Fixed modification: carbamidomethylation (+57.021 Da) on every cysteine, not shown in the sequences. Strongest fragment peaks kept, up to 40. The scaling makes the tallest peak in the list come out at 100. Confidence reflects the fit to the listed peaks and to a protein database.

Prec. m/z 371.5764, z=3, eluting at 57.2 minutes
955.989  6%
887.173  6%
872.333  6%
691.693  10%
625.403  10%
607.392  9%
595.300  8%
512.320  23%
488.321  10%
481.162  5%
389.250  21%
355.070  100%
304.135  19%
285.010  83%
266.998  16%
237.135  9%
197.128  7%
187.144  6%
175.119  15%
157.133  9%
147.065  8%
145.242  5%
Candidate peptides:
1. LRIEIVTLR: 99%
Mods: none
Formula: C50H93N15O13
Monoisotopic mass: 1111.7077 Da
Precursor mass error: -0.3 ppm
Explained intensity: 22%
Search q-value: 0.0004
Protein: Rab GTPase-binding effector protein 2 (RABEP2, A4FUG8)
Location: 440-448
Interpreted peaks: {"y1+": 175.119, "y3+": 389.250, "y4+": 488.321, "b4+": 512.320, "b5+": 625.403, "b5-H2O+": 607.392}

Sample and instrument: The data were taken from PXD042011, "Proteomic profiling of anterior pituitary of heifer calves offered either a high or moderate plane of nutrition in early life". The sample originates from Bos taurus. Sample details: material: anterior pituitary; time: 21 weeks of age. Digest: trypsin. MS instrument: Q Exactive HF | fragmentation: HCD.